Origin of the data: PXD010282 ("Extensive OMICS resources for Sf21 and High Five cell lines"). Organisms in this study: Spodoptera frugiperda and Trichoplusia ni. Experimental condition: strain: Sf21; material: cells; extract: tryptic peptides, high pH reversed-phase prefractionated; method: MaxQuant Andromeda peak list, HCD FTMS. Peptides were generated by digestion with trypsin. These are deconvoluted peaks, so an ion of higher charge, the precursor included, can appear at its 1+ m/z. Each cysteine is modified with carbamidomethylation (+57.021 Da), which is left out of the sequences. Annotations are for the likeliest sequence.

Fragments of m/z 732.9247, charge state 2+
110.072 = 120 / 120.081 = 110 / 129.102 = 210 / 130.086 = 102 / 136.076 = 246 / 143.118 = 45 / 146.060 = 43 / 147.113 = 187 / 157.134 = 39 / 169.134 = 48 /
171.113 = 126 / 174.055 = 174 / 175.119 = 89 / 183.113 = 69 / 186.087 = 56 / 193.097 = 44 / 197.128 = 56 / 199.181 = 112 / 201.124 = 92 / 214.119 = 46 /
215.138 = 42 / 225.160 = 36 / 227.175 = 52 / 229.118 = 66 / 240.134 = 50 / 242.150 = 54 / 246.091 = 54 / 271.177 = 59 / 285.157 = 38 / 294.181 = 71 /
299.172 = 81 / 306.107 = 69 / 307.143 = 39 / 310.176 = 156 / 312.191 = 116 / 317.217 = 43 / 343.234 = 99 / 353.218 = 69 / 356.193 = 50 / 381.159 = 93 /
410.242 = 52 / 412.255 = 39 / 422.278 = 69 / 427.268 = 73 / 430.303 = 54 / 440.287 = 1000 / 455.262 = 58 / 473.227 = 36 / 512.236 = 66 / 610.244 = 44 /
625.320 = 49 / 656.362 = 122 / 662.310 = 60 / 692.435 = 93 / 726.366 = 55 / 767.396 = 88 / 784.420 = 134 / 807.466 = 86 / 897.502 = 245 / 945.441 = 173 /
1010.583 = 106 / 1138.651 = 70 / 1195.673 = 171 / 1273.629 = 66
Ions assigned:
147.113  y(1) +K
343.234  y(3) +PV
440.287  y(4) +P
656.362  y(6) +SE
784.420  y(7) +Q
897.502  y(8) +L
1010.583  y(9) +L
1138.651  y(11) +GA
1195.673  y(12) +G
171.113  b(2) +LG
455.262  b(6)
129.102  y(1)-18
130.086  y(1)-17
422.278  y(4)-18
767.396  y(7)-17
143.118  a(2)
427.268  a(6)
169.134  internal PV-28
186.087  internal GGA
197.128  internal PV
199.181  internal LL-28
214.119  internal GVG
227.175  internal LL
242.150  internal LQ
285.157  internal VGGA
294.181  internal PPV
299.172  internal GGAL
First choice: LGVGGALLQSEPPVK (confidence 99%)
Mods: none | Molecular formula: C66H113N17O20